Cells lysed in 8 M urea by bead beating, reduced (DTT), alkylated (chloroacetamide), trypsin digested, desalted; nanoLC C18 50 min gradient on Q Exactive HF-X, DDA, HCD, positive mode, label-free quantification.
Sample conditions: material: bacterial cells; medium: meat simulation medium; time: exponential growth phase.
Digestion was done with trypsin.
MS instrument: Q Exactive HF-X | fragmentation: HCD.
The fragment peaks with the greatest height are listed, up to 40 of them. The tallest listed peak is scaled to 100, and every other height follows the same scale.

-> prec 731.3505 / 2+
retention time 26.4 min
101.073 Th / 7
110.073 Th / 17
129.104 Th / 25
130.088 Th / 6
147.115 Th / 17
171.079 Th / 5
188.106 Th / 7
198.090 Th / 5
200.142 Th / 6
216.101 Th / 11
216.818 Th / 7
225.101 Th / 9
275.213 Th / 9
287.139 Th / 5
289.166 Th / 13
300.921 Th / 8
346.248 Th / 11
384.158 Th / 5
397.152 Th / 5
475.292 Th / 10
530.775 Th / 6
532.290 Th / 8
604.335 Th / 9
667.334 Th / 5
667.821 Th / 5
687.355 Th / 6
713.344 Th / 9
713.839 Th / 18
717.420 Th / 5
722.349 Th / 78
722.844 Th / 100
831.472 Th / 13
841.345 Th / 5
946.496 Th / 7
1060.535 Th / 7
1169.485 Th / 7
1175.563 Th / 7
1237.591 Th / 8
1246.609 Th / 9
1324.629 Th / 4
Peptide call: HSGDAFTVDKDNR (90%)
Calculated monoisotopic mass: 1460.6644 Da; Matched intensity: 48%; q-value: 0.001; Protein match: Cellulose biosynthesis cyclic di-GMP-binding regulatory protein BcsB (RAK27_11115, A0AAW9K010)
What each peak is: {"imm(H)": 110.073, "b2": 225.101, "y2": 289.166, "b4": 397.152, "y4": 532.290, "parent-H2O++": 722.349, "parent-H2O++ M+1": 722.844, "y11": 1237.591, "y12": 1324.629}